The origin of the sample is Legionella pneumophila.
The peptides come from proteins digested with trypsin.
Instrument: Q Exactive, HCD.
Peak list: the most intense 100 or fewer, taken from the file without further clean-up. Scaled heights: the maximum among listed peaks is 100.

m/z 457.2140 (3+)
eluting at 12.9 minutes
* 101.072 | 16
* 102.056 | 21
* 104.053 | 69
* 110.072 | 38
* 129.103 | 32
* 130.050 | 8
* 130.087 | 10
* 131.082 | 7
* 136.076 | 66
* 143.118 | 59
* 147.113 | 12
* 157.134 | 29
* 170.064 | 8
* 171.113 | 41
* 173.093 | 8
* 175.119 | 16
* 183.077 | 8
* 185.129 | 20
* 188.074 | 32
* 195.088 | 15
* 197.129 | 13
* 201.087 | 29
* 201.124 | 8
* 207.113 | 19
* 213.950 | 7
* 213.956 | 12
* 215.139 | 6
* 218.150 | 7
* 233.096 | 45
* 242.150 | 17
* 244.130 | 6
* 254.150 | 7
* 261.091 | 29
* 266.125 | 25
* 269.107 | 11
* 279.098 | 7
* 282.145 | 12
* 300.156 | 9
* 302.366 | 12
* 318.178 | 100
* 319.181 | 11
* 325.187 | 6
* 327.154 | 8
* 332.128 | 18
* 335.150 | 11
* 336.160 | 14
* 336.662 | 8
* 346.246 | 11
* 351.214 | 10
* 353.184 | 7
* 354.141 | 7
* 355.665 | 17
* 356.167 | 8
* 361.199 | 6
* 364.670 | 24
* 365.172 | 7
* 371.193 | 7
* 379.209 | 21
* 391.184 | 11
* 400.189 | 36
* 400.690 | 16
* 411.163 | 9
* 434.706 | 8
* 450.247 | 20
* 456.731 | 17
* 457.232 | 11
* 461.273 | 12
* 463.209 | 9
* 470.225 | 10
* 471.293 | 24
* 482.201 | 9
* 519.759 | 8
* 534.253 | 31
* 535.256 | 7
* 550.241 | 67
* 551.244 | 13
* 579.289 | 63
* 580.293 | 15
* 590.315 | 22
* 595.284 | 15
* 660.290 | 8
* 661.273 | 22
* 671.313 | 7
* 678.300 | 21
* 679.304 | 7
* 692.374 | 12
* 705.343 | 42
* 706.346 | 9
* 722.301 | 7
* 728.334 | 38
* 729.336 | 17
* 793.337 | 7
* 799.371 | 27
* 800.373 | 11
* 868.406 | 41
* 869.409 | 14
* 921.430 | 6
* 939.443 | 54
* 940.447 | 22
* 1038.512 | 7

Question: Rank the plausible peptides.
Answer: MEAVAYDEDKAK, 0.90

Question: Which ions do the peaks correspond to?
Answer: immonium M = 104.053, immonium Y = 136.076, y8 = 939.443, a2 = 233.096, y6 = 705.343, y7 = 868.406, y1-H2O = 129.103, b2 = 261.091, y8 isotope = 940.447, y5 = 590.315, immonium E = 102.056, b3 = 332.128, int AVA = 242.150, y7 isotope = 869.409, y1 = 147.113, y4 = 461.273, int EAV-H2O = 282.145, y3 = 346.246, y8++ = 470.225, y1-NH3 = 130.087, y6 isotope = 706.346, int EAV = 300.156, y7++ = 434.706, y9++ = 519.759, y2-NH3 = 201.124, int EAVA = 371.193, y9 = 1038.512, y2 = 218.150, y8-H2O = 921.430

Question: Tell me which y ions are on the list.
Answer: y1, y2, y3, y4, y5, y6, y7, y8 and y9.

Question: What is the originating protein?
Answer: Cytochrome c oxidase assembly protein CtaG (C3928_15330, A0A2S6ELT0), residues 48 to 59; number of other genes with the same peptide: 2.

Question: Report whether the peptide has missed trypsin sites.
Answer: Number missed: 1, directly after K10.

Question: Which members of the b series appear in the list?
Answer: b2 and b3.